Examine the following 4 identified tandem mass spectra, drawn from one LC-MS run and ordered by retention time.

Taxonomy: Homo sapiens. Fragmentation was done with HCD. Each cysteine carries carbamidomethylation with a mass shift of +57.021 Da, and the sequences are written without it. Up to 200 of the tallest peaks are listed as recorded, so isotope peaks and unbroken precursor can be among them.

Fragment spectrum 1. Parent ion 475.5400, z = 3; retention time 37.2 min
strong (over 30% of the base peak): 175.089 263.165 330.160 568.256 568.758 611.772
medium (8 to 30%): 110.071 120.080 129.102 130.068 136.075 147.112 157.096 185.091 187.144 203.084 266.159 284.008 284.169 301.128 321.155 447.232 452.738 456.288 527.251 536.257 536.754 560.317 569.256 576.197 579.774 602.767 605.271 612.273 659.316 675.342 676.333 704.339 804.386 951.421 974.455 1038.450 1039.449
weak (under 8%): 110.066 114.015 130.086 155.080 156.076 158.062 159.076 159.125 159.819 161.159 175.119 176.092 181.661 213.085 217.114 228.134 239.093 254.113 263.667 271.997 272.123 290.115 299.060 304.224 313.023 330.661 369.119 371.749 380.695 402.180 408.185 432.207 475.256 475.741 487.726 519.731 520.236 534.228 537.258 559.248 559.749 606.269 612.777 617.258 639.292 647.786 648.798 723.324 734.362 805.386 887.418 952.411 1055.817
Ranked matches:
1. MASPSM[Oxidation]EDLYHK | 90%
Modifications: oxidation on M6 | Elemental formula: C60H93N15O21S2 | Calculated monoisotopic mass: 1423.6112 Da | Bond coverage: 10 of 11 | Residues the ladder does not order: M1-A2
Annotation: 110.071 immonium H, 129.102 y1-H2O, 130.086 y1-NH3, 136.075 immonium Y, 147.112 y1, 157.096 internal SP-CO, 159.076 internal AS, 175.089 a2, 176.092 a2 13C, 185.091 internal SP, 203.084 b2, 254.113 internal SPS-H2O, 266.159 y2-H2O, 272.123 internal SPS, 284.169 y2, 290.115 b3, 301.128 internal YH, 408.185 y10+++, 447.232 y3, 519.731 y8++, 520.236 y8++ 13C, 536.257 y9-CH4SO++, 559.248 y9-H2O++, 559.749 y9-H2O++ 13C, 560.317 y4, 568.256 y9++, 568.758 y9++ 13C, 569.256 y9++ 13C2, 576.197 internal PSM[Oxidation]ED, 579.774 y10-CH4SO++, 602.767 y10-H2O++, 611.772 y10++, 612.273 y10++ 13C, 612.777 y10++ 13C2, 675.342 y5, 804.386 y6, 805.386 y6 13C, 887.418 y7-CH4SO, 951.421 y7, 974.455 y8-CH4SO, 1038.450 y8, 1039.449 y8 13C

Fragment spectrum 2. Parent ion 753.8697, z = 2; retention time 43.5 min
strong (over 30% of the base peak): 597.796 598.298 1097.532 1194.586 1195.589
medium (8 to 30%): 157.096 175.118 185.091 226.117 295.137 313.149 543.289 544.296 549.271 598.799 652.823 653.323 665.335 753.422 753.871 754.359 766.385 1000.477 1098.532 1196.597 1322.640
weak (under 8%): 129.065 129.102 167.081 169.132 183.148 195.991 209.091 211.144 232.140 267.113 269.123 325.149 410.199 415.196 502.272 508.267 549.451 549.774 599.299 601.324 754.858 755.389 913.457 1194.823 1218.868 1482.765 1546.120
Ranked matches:
1. SPQPPSFTYAQQR | 99%
Modifications: none | Elemental formula: C67H99N19O21 | Calculated monoisotopic mass: 1505.7263 Da | Bond coverage: 9 of 12 | Residues the ladder does not order: S1-P2, A10-Q12
Annotation: 157.096 a2, 167.081 b2-H2O, 175.118 y1, 185.091 b2, 226.117 internal PQ, 295.137 b3-H2O, 313.149 b3, 410.199 b4, 502.272 y4, 549.271 y9++, 549.774 y9++ 13C, 597.796 y10++, 598.298 y10++ 13C, 598.799 y10++ 13C2, 599.299 y10++ 13C3, 652.823 y11-H2O++, 653.323 y11-H2O++ 13C, 665.335 y5, 753.871 p++, 766.385 y6, 913.457 y7, 1000.477 y8, 1097.532 y9, 1098.532 y9 13C, 1194.586 y10, 1195.589 y10 13C, 1196.597 y10 13C2, 1322.640 y11

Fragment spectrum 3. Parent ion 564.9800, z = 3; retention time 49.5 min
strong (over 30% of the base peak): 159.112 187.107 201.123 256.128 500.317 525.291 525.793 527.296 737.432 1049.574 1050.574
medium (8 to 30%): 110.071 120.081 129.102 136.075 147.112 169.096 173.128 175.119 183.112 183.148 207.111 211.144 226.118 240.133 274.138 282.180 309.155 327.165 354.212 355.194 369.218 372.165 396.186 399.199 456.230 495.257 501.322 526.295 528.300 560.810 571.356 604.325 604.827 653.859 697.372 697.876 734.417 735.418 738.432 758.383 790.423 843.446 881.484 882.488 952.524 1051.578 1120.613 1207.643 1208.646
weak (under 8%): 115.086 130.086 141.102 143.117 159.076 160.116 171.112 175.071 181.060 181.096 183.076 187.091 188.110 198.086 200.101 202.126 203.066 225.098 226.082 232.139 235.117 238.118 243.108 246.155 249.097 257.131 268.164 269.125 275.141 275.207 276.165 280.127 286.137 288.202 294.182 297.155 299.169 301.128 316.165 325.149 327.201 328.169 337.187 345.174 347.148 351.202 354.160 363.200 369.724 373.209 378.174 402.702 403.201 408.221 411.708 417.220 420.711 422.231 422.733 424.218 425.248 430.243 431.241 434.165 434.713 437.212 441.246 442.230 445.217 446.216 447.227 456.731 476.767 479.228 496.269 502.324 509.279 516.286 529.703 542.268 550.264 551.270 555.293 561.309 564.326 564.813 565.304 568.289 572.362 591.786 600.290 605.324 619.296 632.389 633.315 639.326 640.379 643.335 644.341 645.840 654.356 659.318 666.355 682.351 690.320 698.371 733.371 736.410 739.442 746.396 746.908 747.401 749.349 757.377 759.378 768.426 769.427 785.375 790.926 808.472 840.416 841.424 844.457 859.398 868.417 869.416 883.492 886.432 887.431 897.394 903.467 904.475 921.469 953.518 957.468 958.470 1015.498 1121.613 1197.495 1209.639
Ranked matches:
1. ISVSVSAPAFYAPQKK | 99%
Modifications: none | Elemental formula: C79H125N19O22 | Calculated monoisotopic mass: 1691.9247 Da | Bond coverage: 14 of 15 | Residues the ladder does not order: P13-Q14
Annotation: 120.081 immonium F, 129.102 y1-H2O, 130.086 y1-NH3, 136.075 immonium Y, 141.102 internal AP-CO, 147.112 y1, 159.076 internal SA, 159.112 internal SV-CO, 160.116 internal SV-CO 13C, 169.096 internal AP, 173.128 a2, 183.112 b2-H2O, 187.107 internal SV, 188.110 internal SV 13C, 201.123 b2, 202.126 b2 13C, 226.118 internal PQ, 238.118 internal SAP-H2O, 240.133 internal APA, 256.128 internal SAP, 257.131 internal SAP 13C, 274.138 internal SVS, 275.141 internal SVS 13C, 275.207 y2, 282.180 b3-H2O, 297.155 internal APQ, 316.165 internal PAF, 327.165 internal SAPA, 328.169 internal SAPA 13C, 345.174 internal SVSA, 354.212 internal PQK, 355.194 internal VSAP, 373.209 internal SVSV, 425.248 internal APQK, 441.246 y7++, 476.767 y8++, 479.228 internal PAFY, 500.317 y4, 501.322 y4 13C, 502.324 y4 13C2, 525.291 y9++, 525.793 y9++ 13C, 526.295 y9++ 13C2, 550.264 internal PAFYA, 551.270 internal PAFYA 13C, 560.810 y10++, 561.309 y10++ 13C, 571.356 y5, 572.362 y5 13C, 604.325 y11++, 604.827 y11++ 13C, 605.324 y11++ 13C2, 653.859 y12++, 654.356 y12++ 13C, 697.372 y13++, 697.876 y13++ 13C, 698.371 y13++ 13C2, 734.417 y6, 735.418 y6 13C, 746.908 y14++, 790.423 y15++, 790.926 y15++ 13C, 881.484 y7, 882.488 y7 13C, 883.492 y7 13C2, 952.524 y8, 1049.574 y9, 1050.574 y9 13C, 1051.578 y9 13C2, 1120.613 y10, 1121.613 y10 13C, 1207.643 y11, 1208.646 y11 13C

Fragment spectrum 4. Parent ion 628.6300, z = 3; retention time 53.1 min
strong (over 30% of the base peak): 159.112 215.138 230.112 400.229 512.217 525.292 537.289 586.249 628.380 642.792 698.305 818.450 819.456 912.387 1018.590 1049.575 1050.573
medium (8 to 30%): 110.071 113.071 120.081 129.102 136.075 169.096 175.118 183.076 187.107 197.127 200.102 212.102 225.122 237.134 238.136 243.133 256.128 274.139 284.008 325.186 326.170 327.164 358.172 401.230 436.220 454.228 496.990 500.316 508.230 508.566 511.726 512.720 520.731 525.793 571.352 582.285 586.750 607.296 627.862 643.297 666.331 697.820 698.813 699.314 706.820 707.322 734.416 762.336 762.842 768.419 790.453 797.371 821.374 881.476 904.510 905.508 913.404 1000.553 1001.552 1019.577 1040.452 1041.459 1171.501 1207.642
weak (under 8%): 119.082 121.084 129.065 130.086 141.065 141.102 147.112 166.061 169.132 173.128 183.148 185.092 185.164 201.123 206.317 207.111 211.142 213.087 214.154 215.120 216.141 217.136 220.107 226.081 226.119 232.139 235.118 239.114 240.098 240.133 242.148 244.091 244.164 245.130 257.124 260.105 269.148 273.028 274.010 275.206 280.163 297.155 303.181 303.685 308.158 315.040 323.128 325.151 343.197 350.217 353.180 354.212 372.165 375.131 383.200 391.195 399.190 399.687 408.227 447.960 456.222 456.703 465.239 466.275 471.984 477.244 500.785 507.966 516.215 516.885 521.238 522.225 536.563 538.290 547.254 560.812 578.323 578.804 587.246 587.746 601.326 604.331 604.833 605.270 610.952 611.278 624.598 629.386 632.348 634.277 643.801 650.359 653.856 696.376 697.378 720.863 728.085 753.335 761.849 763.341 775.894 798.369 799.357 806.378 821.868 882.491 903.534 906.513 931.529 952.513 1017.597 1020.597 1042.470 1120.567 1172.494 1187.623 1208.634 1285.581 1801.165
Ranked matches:
1. Q[Deamidated]LTQQLMQDMEHPQR | 85%
2. QLTQQLMQDMEHPQR with an M+1 precursor | 10%
A deamidated peptide is hard to tell from a heavier isotope of the unmodified one.
Modifications: deamidation on Q1 | Elemental formula: C77H126N24O27S2 | Calculated monoisotopic mass: 1882.8666 Da | Bond coverage: 11 of 14 | Residues the ladder does not order: Q1-L2, T3-Q4, P13-Q14
Annotation, assuming the first: 110.071 immonium H, 175.118 y1, 212.102 internal TQ-H2O, 214.154 internal QL-CO, 215.138 a2, 216.141 a2 13C, 217.136 internal LM-CO, 225.122 b2-H2O, 226.119 internal PQ, 230.112 internal TQ, 235.118 internal HP, 242.148 internal QL, 243.133 b2, 244.091 internal QD, 245.130 internal LM, 257.124 internal QQ, 260.105 internal MQ, 269.148 y4++, 325.151 y5-NH3++, 325.186 internal LTQ-H2O, 326.170 b3-H2O, 343.197 internal LTQ, 358.172 internal TQQ, 375.131 internal MQD, 383.200 y3-NH3, 399.190 y6++, 400.229 y3, 401.230 y3 13C, 454.228 b4-H2O, 456.703 y7++, 511.726 y8-H2O++, 512.217 y8-NH3++, 512.720 y8-NH3++ 13C, 520.731 y8++, 537.289 y4, 538.290 y4 13C, 582.285 b5-H2O, 586.249 y9++, 586.750 y9++ 13C, 587.246 y9++ 13C2, 587.746 y9++ 13C3, 634.277 y10-NH3++, 642.792 y10++, 643.297 y10++ 13C, 643.801 y10++ 13C2, 666.331 y5, 697.820 y11-H2O++, 698.305 y11-NH3++, 698.813 y11-NH3++ 13C, 699.314 y11-NH3++ 13C2, 706.820 y11++, 707.322 y11++ 13C, 761.849 y12-H2O++, 762.336 y12-NH3++, 762.842 y12-NH3++ 13C, 763.341 y12-NH3++ 13C2, 797.371 y6, 798.369 y6 13C, 821.374 y13++, 912.387 y7, 1040.452 y8, 1041.459 y8 13C, 1042.470 y8 13C2, 1171.501 y9, 1172.494 y9 13C